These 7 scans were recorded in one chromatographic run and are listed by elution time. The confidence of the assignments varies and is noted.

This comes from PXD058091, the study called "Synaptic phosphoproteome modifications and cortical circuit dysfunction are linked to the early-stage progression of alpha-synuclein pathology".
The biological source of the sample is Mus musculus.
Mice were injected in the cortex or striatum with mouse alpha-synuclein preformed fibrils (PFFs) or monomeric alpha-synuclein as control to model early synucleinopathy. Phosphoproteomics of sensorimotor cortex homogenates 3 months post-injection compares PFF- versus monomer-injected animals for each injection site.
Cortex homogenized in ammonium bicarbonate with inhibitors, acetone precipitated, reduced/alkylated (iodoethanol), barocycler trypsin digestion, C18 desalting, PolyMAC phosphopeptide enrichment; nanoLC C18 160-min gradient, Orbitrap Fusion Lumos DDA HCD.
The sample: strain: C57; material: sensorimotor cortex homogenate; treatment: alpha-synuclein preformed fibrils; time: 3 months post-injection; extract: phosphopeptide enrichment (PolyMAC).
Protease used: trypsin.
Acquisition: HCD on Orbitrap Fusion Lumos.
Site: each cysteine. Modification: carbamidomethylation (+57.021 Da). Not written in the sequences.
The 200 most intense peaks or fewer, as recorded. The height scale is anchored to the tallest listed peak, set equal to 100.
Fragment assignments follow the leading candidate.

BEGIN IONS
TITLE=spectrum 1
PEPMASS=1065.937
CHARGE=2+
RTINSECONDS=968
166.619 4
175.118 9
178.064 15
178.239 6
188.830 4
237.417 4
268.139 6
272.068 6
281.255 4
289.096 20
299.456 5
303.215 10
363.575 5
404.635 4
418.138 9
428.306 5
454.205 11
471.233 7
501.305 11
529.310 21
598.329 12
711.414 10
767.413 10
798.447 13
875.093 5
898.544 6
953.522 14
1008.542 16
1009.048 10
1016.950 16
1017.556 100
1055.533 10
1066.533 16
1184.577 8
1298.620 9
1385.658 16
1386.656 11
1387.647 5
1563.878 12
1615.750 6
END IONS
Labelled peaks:
175.118: y1 +R
303.215: y2 +K
529.310: y4 +PE
289.096: b2 +CQ
418.138: b3 +E
598.329: y5-H3PO4
711.414: y6-H3PO4
798.447: y7-H3PO4
1055.533: y9-H3PO4
1184.577: y10-H3PO4
1298.620: y11-H3PO4
1385.658: y12-H3PO4
1615.750: y14-H3PO4
272.068: b2-NH3
1016.950: precursor-H3PO4++
1386.656: y12-H3PO4 M+1
Call: CQETESNEEQSIS[+79.9663]PEKR
Est. probability: 0.99
Runners-up: none in contention
Matched intensity: 40% | Backbone bonds with an ion: 5 of 16 | Precursor neutral mass: 2129.859 Da

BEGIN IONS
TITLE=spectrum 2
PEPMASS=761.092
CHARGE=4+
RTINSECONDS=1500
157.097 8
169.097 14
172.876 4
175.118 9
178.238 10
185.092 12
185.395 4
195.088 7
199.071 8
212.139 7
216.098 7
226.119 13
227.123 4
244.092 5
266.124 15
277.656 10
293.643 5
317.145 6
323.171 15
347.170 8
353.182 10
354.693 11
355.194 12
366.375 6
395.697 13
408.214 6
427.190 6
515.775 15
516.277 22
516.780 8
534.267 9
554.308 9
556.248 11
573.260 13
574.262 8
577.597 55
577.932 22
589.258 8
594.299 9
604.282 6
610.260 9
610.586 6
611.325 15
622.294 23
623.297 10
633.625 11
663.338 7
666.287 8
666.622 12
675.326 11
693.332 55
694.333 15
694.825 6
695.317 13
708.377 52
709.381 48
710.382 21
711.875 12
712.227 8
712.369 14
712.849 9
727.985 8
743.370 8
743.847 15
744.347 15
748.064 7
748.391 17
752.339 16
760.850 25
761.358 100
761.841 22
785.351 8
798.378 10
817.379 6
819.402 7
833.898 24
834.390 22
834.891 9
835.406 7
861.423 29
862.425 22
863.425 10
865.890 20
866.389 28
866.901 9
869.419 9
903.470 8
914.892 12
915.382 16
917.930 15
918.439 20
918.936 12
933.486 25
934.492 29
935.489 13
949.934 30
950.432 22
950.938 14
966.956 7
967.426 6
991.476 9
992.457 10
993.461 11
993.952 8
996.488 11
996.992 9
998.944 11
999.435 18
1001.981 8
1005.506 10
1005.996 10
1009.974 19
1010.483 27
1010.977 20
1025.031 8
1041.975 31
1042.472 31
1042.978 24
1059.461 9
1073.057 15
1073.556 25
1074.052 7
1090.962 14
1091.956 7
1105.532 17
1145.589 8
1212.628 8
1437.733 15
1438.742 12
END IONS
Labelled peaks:
175.118: y1 +R
914.892: y15++
610.260: y15+++
998.944: y17++ +PA
666.287: y17+++
1090.962: y19++ +PS
195.088: b2 +GH
266.124: b3 +A
622.294: b7
693.332: b8 +A
347.170: b8++
395.697: b9++ +P
861.423: b10 +A
999.435: y8-NH3
743.847: y13-H3PO4++
817.379: y14-H3PO4++
865.890: y15-H3PO4++
949.934: y17-H3PO4++
993.461: y18-H3PO4++
1041.975: y19-H3PO4++
604.282: b7-H2O
675.326: b8-H2O
594.299: a7
353.182: internal PAPS
623.297: b7 M+1
666.622: y17+++ M+1
694.333: b8 M+1
744.347: y13-H3PO4++ M+1
862.425: b10 M+1
863.425: b10 M+2
866.389: y15-H3PO4++ M+1
950.432: y17-H3PO4++ M+1
950.938: y17-H3PO4++ M+2
1042.472: y19-H3PO4++ M+1
1042.978: y19-H3PO4++ M+2
Call: GHAPSTAAPAPSPAPM[+15.9949]S[+79.9663]SSVQSDEERQPR
Est. probability: 0.30
Runners-up: GHAPSTAAPAPSPAPM[+15.9949]SSS[+79.9663]VQSDEERQPR (0.25); GHAPSTAAPAPSPAPM[+15.9949]SS[+79.9663]SVQSDEERQPR (0.25); GHAPSTAAPAPSPAPM[+15.9949]SSSVQS[+79.9663]DEERQPR (0.15)
The site of the modification is ambiguous.
Precursor neutral mass: 3040.339 Da
Likely interfering peptide: QTSQQPAGPPAQQRPPPQGGPPQPGPGPQR (4+), giving b3 317.145, y5 554.308, b5 573.260, y6 611.325, y7 708.377, b8 798.378, y9 933.486

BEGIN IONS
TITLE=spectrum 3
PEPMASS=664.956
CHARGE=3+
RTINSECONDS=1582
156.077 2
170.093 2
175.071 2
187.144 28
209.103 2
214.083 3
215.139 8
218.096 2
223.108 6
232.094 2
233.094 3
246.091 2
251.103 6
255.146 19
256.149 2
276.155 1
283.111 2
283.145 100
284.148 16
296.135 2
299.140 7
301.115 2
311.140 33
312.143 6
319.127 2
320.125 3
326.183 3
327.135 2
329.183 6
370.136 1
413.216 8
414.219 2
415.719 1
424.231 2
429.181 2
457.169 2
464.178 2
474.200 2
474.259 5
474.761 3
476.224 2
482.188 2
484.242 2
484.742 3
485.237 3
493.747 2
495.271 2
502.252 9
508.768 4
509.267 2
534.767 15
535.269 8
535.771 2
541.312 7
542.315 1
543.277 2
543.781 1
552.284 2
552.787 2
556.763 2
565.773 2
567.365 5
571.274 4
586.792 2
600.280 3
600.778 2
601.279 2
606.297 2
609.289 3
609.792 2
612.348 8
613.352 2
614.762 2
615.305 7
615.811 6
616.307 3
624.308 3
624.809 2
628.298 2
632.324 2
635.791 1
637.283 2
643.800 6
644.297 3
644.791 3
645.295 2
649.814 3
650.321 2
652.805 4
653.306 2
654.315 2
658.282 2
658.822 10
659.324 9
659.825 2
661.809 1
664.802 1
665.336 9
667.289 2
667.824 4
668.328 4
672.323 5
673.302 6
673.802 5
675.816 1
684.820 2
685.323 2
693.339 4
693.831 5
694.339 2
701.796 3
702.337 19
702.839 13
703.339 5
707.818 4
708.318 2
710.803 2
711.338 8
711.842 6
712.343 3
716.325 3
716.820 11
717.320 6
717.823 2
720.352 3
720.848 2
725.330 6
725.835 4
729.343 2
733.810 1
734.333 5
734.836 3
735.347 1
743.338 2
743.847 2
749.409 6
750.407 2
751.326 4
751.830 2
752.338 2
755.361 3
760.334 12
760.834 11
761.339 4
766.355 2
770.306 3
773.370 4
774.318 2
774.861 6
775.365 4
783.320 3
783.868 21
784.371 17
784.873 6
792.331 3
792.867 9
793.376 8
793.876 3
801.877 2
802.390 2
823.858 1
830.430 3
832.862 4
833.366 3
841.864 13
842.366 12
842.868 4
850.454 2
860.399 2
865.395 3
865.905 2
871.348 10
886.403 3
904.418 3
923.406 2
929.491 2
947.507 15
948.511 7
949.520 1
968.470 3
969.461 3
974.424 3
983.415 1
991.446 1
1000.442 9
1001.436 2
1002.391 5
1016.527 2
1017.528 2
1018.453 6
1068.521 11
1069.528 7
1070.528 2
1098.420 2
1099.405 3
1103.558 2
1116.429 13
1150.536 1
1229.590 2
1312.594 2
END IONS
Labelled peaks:
255.146: y2 +HV
326.183: y3 +A
413.216: y4 +S
541.312: y5 +K
612.348: y6 +A
749.409: y7 +H
850.454: y8 +T
947.507: y9 +P
474.259: y9++
644.791: y12++ +SSS[+79.9663]
673.302: y13++ +G
716.820: y14++ +S
760.334: y15++ +S
841.864: y16++ +Y
923.406: y17++ +Y
311.140: b2 +FY
474.200: b3 +Y
792.331: b7
929.491: y9-H2O
1016.527: y10-H3PO4
508.768: y10-H3PO4++
1103.558: y11-H3PO4
552.284: y11-H3PO4++
635.791: y12-H2O++
624.308: y13-H3PO4++
667.824: y14-H3PO4++
707.818: y14-H2O++
711.338: y15-H3PO4++
751.326: y15-H2O++
832.862: y16-H2O++
774.318: b7-H2O
283.145: a2
175.071: internal SS
209.103: internal HA
214.083: internal SSG-H2O
223.108: internal YS-CO
232.094: internal SSG
233.094: internal YS-H2O
251.103: internal YS
296.135: internal SAH
299.140: internal YY-CO
319.127: internal SSGS
327.135: internal YY
424.231: internal HAKS
256.149: y2 M+1
284.148: a2 M+1
312.143: b2 M+1
414.219: y4 M+1
474.761: y9++ M+1
509.267: y10-H3PO4++ M+1
542.315: y5 M+1
552.787: y11-H3PO4++ M+1
613.352: y6 M+1
624.809: y13-H3PO4++ M+1
645.295: y12++ M+1
668.328: y14-H3PO4++ M+1
673.802: y13++ M+1
708.318: y14-H2O++ M+1
711.842: y15-H3PO4++ M+1
712.343: y15-H3PO4++ M+2
717.320: y14++ M+1
717.823: y14++ M+2
750.407: y7 M+1
751.830: y15-H2O++ M+1
752.338: y15-H2O++ M+2
760.834: y15++ M+1
761.339: y15++ M+2
833.366: y16-H2O++ M+1
842.366: y16++ M+1
842.868: y16++ M+2
948.511: y9 M+1
949.520: y9 M+2
1017.528: y10-H3PO4 M+1
Call: FYYSSGSSS[+79.9663]PTHAKSAHV
Est. probability: 0.95
Runners-up: none in contention
Matched intensity: 47% | Backbone bonds with an ion: 15 of 17 | Precursor neutral mass: 1991.846 Da

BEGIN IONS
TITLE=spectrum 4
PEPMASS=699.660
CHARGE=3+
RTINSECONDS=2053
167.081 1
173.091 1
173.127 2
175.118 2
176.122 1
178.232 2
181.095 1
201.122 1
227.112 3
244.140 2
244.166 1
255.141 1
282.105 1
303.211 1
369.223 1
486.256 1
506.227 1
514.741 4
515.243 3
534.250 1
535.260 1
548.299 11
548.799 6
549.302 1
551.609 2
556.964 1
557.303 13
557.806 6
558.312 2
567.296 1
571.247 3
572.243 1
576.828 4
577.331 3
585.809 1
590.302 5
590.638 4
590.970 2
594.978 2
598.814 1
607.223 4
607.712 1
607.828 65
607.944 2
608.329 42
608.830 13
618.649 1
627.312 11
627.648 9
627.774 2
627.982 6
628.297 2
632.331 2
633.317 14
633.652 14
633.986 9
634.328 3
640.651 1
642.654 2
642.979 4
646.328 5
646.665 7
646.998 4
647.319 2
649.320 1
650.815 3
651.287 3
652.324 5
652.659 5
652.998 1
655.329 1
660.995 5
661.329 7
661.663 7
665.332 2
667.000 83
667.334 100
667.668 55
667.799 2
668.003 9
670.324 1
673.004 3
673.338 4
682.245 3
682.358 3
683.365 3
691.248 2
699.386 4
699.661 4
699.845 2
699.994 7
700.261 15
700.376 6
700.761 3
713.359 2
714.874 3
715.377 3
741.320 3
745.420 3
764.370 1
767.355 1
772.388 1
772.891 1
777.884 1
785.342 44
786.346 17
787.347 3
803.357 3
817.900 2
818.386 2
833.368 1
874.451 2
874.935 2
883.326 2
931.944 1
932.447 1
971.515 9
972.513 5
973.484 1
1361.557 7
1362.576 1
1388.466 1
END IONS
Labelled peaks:
632.331: y5
745.420: y6 +I
874.451: y7 +E
971.515: y8 +P
486.256: y8++
607.828: y10++ +SR
665.332: y11++ +D
714.874: y12++ +V
772.388: y13++ +D
567.296: y14+++ +R
883.326: b7
931.944: b15++
598.814: y10-H2O++
571.247: b5-H3PO4
670.324: b6-H3PO4
785.342: b7-H3PO4
514.741: b9-H3PO4++
667.000: precursor-H3PO4+++
699.661: precursor+++
244.140: internal SR
515.243: b9-H3PO4++ M+1
608.329: y10++ M+1
608.830: y10++ M+2
667.334: precursor-H3PO4+++ M+1
667.668: precursor-H3PO4+++ M+2
668.003: precursor-H3PO4+++ M+3
699.994: precursor+++ M+1
715.377: y12++ M+1
772.891: y13++ M+1
786.346: b7-H3PO4 M+1
787.347: b7-H3PO4 M+2
932.447: b15++ M+1
972.513: y8 M+1
Call: T[+79.9663]ESRDVDSRPEIQRLDT
Est. probability: 0.70
Runners-up: TES[+79.9663]RDVDSRPEIQRLDT (0.30)
The site of the modification is ambiguous.
Precursor neutral mass: 2095.958 Da

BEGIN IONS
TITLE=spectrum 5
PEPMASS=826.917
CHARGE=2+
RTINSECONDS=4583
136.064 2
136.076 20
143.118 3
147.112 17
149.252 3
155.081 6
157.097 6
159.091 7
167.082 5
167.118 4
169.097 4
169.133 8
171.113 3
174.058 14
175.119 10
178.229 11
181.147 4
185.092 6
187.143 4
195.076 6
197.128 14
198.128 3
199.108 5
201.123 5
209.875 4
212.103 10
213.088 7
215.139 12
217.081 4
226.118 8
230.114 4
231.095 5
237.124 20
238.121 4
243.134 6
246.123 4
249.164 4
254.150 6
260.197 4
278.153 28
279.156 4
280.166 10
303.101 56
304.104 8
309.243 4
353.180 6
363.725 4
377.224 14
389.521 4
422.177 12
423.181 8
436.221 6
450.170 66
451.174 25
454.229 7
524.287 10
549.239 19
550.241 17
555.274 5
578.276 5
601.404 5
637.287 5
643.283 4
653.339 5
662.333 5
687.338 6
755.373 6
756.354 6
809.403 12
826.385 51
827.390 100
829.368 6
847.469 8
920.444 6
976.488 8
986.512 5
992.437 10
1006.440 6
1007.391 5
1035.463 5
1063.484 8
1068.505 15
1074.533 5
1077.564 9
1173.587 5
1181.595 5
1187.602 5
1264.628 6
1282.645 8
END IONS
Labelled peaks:
147.112: y1 +K
260.197: y2 +I
662.333: y6
809.403: y7 +F
1068.505: y9 +MQ
1181.595: y10 +I
1282.645: y11 +T
243.134: b2 +EI
920.444: y8-NH3
1264.628: y11-H2O
353.180: b3-H2O
454.229: b4-H2O
215.139: a2
Call: EIQTIMQFGDTEIK
Est. probability: 0.99
Runners-up: none in contention
Matched intensity: 12% | Backbone bonds with an ion: 8 of 13 | Precursor neutral mass: 1651.819 Da

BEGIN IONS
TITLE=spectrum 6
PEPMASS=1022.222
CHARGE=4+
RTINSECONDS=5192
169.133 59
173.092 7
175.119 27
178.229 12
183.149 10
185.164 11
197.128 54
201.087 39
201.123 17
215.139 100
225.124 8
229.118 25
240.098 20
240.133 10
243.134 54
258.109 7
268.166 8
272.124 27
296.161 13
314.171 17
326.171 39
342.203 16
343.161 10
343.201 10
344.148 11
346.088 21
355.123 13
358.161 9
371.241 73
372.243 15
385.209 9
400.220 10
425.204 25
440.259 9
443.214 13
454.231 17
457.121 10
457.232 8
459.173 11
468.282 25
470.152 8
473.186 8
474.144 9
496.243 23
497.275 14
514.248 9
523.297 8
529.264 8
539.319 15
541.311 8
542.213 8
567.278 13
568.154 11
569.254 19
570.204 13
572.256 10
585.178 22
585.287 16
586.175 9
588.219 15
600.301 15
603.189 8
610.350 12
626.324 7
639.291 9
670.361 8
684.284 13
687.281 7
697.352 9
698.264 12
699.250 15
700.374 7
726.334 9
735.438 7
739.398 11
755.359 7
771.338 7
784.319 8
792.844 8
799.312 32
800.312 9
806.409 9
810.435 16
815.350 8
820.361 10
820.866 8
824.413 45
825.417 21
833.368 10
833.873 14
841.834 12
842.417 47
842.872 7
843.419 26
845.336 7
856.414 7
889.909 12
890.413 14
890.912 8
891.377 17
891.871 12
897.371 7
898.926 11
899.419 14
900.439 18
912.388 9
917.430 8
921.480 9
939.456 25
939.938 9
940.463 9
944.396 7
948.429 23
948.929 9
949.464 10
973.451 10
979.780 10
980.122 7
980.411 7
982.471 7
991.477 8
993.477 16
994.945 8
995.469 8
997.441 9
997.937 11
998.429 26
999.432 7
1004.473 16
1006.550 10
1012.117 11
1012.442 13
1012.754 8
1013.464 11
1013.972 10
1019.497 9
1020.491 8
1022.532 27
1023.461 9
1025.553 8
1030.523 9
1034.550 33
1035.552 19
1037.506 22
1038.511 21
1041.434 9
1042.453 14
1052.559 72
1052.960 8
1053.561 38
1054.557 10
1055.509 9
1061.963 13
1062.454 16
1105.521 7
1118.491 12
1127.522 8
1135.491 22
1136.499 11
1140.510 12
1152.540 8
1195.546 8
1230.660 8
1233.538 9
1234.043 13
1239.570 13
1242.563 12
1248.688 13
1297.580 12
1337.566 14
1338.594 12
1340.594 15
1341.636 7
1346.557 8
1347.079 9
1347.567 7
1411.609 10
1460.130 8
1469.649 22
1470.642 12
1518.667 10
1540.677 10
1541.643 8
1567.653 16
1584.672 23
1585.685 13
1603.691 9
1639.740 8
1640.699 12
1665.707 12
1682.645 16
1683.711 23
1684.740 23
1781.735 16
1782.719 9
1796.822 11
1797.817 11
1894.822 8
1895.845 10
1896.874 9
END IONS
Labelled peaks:
175.119: y1 +R
371.241: y3 +PV
639.291: y5 +TS[+79.9663]
897.371: y7 +EE
998.429: y8 +T
1135.491: y9 +H
1567.653: y13
784.319: y13++
1682.645: y14 +D
841.834: y14++
1781.735: y15 +V
891.377: y15++
1894.822: y16 +I
997.441: y17++ +V
1061.963: y18++ +E
1118.491: y19++ +I
1233.538: y21++ +DD
1012.117: y26+++
243.134: b2 +EL
314.171: b3 +A
443.214: b4 +E
514.248: b5 +A
585.287: b6 +A
842.417: b8 +KE
1052.559: b10 +PL
1248.688: b12 +PV
982.471: b18++
440.259: y4-H3PO4
541.311: y5-H3PO4
670.361: y6-H3PO4
900.439: y8-H3PO4
980.411: y8-H2O
1037.506: y9-H3PO4
1152.540: y10-H3PO4
1239.570: y11-H3PO4
1340.594: y12-H3PO4
1469.649: y13-H3PO4
1584.672: y14-H3PO4
792.844: y14-H3PO4++
1796.822: y16-H3PO4
898.926: y16-H3PO4++
1052.960: y18-H2O++
1346.557: y23-NH3++
1460.130: y25-H2O++
225.124: b2-H2O
296.161: b3-H2O
425.204: b4-H2O
496.243: b5-H2O
567.278: b6-H2O
824.413: b8-H2O
921.480: b9-H2O
1034.550: b10-H2O
1230.660: b12-H2O
917.430: b17-NH3++
215.139: a2
169.133: internal PV-CO
173.092: internal AE-CO
197.128: internal PV
201.087: internal AE
201.123: internal VE-CO
229.118: internal VE
240.098: internal EQ-H2O
258.109: internal EQ
272.124: internal AEA
326.171: internal PVE
342.203: internal IEV
343.161: internal AEAA
344.148: internal DDI
346.088: internal DDD
358.161: internal DIE
385.209: internal LAEA
400.220: internal EAAK
454.231: internal PVEQ
457.232: internal DIEV
459.173: internal DDDI
468.282: internal KEPL
473.186: internal DDIE
474.144: internal QDDD
569.254: internal PVEQD
684.284: internal PVEQDD
372.243: y3 M+1
825.417: b8-H2O M+1
843.419: b8 M+1
997.937: y17++ M+1
999.432: y8 M+1
1035.552: b10-H2O M+1
1038.511: y9-H3PO4 M+1
1053.561: b10 M+1
1054.557: b10 M+2
1136.499: y9 M+1
1234.043: y21++ M+1
1470.642: y13-H3PO4 M+1
1585.685: y14-H3PO4 M+1
1797.817: y16-H3PO4 M+1
Call: ELAEAAKEPLPVEQDDDIEVIVDETSDHTEETS[+79.9663]PVR
Est. probability: 0.60
Runners-up: ELAEAAKEPLPVEQDDDIEVIVDETSDHTEET[+79.9663]SPVR (0.20); ELAEAAKEPLPVEQDDDIEVIVDETSDHT[+79.9663]EETSPVR (0.15)
The site of the modification is ambiguous.
Precursor neutral mass: 4084.859 Da

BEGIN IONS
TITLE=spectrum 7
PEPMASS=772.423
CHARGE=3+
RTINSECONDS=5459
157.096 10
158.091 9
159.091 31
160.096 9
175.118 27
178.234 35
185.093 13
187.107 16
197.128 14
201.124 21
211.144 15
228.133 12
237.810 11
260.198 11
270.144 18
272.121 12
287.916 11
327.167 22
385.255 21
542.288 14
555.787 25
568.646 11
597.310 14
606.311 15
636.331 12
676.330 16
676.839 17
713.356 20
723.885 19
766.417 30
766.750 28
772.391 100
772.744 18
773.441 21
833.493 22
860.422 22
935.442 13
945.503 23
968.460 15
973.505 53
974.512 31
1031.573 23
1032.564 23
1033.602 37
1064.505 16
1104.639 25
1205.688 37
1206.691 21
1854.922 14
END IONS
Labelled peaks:
175.118: y1 +R
385.255: y3 +PL
833.493: y7
1033.602: y9 +SL
1104.639: y10 +A
1205.688: y11 +T
713.356: b7
860.422: b8 +F
973.505: b9 +I
555.787: b10++ +H
606.311: b11++ +T
158.091: y1-NH3
597.310: b11-H2O++
676.839: b13-NH3++
766.417: precursor-H2O+++
201.124: internal SL
211.144: internal PL
766.750: precursor-H2O+++ M+1
974.512: b9 M+1
1206.691: y11 M+1
Call: LGAAERDFIHTASLSFLTPLR
Est. probability: 0.90
Runners-up: none in contention
Matched intensity: 47% | Backbone bonds with an ion: 9 of 20 | Precursor neutral mass: 2314.247 Da